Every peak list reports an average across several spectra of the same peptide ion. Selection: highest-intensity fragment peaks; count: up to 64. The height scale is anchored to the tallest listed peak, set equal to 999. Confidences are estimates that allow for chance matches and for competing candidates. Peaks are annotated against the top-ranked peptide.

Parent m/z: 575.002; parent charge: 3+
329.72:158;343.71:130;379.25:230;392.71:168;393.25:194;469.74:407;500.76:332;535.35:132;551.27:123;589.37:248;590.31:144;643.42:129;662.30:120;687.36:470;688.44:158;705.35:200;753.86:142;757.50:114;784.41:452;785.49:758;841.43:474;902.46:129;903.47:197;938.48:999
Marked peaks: 590.31: y6 | 687.36: y7 +P | 784.41: y8 +P | 392.71: y8++ | 841.43: y9 +G | 938.48: y10 +P | 469.74: y10++ | 589.37: b5 | 343.71: b6++ +P | 785.49: b7 +V | 393.25: b7++ | 757.50: a7 | 551.27: internal-PPGAID
Assignment: HIKPLPVPGPPGAIDSK [confident]
Monoisotopic mass: 1721.9828 Da

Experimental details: Organism(s): Zea mays. Fragmented by CID.